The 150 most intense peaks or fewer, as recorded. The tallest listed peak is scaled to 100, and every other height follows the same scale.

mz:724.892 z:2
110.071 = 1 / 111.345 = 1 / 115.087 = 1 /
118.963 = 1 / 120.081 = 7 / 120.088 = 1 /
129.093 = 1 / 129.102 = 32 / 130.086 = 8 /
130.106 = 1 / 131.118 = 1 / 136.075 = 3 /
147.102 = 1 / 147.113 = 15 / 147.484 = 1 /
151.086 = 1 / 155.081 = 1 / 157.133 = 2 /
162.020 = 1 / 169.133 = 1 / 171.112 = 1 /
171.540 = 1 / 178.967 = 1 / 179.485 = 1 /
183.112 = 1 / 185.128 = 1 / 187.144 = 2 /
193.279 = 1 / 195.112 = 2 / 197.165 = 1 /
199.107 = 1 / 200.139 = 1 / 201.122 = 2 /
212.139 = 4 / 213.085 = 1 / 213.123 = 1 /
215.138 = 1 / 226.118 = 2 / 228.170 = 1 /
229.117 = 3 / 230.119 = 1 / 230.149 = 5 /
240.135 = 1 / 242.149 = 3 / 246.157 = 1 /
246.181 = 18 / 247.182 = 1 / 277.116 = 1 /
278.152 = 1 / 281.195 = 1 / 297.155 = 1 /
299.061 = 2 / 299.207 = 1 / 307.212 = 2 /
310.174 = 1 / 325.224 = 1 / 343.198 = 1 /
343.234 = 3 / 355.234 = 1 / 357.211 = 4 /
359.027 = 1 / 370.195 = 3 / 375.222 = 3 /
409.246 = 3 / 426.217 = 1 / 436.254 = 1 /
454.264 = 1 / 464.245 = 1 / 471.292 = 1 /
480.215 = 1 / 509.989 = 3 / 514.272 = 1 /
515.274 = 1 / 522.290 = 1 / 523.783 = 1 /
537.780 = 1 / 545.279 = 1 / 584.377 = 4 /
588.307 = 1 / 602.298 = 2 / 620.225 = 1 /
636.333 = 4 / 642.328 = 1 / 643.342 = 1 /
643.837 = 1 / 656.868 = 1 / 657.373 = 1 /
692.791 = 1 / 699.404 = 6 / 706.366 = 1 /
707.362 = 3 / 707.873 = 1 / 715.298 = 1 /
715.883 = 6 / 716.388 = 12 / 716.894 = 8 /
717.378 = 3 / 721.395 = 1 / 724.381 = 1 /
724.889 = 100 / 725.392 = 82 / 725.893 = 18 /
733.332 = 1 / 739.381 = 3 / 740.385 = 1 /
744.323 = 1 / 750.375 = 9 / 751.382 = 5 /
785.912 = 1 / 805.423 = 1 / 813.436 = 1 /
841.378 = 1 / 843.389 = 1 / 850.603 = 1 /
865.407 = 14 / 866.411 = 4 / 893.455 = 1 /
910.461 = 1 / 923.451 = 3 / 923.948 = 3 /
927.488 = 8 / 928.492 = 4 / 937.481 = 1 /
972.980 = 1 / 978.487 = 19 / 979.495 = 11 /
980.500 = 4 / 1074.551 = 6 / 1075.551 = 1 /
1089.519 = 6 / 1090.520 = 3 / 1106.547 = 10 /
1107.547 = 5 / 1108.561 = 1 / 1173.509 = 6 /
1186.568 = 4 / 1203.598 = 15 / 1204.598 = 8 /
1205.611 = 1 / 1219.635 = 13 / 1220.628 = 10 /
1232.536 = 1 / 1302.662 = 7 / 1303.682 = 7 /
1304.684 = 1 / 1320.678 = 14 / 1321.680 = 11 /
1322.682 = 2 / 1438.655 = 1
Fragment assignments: 120.081 = imm F; 129.102 = y1-H2O+; 130.086 = y1-NH3+; 130.106 = y1-H2O+ M+1; 147.113 = y1+; 187.144 = internal TL-CO; 201.122 = internal LD-CO; 212.139 = b2-H2O+; 213.123 = b2-NH3+; 215.138 = internal TL; 228.170 = y2-H2O+; 229.117 = internal LD; 230.119 = internal LD M+1; 230.149 = b2+; 242.149 = internal LQ; 246.181 = y2+; 247.182 = y2+ M+1; 277.116 = internal FE; 325.224 = b3-H2O+; 343.198 = internal TLQ; 343.234 = b3+; 355.234 = internal LQL; 357.211 = y3-H2O+; 375.222 = y3+; 454.264 = b4-NH3+; 464.245 = b8++; 471.292 = b4+; 522.290 = y4+; 537.780 = b9++; 584.377 = b5+; 602.298 = b10++; 636.333 = y5+; 699.404 = b6+; 715.883 = p-H2O++; 724.889 = p++; 725.392 = p++ M+1; 725.893 = p++ M+2; 750.375 = y6+; 751.382 = y6+ M+1; 813.436 = b7+; 865.407 = y7+; 866.411 = y7+ M+1; 910.461 = b8-NH3+; 927.488 = b8+; 928.492 = b8+ M+1; 978.487 = y8+; 979.495 = y8+ M+1; 980.500 = y8+ M+2; 1074.551 = b9+; 1075.551 = b9+ M+1; 1089.519 = y9-NH3+; 1090.520 = y9-NH3+ M+1; 1106.547 = y9+; 1107.547 = y9+ M+1; 1186.568 = b10-NH3+; 1203.598 = b10+; 1204.598 = b10+ M+1; 1205.611 = b10+ M+2; 1219.635 = y10+; 1220.628 = y10+ M+1; 1302.662 = b11+; 1320.678 = y11+; 1321.680 = y11+ M+1; 1322.682 = y11+ M+2
Hits:
* KTLQLDNNFEVK (99%)
PTMs: none | Intensity explained: 80% | Protein match: Pre-mRNA-processing factor 19 (PRPF19, Q9UMS4) | Taxon: Homo sapiens

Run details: The sample was sourced from Homo sapiens. Fragmented by HCD.